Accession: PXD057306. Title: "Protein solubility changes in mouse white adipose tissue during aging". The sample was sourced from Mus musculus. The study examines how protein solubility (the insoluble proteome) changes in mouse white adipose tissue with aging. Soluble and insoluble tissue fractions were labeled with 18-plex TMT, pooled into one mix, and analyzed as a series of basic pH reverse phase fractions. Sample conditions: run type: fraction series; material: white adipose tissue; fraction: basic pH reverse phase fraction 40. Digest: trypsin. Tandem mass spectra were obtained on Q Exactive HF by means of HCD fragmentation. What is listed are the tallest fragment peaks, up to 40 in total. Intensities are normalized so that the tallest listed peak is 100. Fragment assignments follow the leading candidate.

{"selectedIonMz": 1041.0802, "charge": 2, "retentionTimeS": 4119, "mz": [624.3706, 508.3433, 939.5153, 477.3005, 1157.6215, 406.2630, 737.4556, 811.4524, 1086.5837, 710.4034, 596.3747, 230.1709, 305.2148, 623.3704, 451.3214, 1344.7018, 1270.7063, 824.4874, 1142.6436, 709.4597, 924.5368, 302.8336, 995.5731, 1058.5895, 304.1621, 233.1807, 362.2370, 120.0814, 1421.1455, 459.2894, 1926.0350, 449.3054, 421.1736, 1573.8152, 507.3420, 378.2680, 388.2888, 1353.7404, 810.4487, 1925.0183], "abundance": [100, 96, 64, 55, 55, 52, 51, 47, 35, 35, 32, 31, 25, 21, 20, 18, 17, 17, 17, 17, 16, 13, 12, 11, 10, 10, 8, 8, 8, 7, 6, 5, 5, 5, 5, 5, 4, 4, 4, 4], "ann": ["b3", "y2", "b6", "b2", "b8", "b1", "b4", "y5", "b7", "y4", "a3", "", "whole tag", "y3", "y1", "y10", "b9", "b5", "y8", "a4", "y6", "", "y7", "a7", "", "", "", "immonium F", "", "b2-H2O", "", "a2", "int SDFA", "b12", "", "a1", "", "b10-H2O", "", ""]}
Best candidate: [TMTpro]-TAFISDFAITSDGK[TMTpro] (0.99)
PTMs: a TMTpro tag on the N-terminus and a TMTpro tag on K14 | Elemental formula: C82[13C]14H151N17[15N]4O29 | Cleavages seen: 13 of 13 | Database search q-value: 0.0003 | Organism: Mus musculus | Neutral mass: 2080.146 Da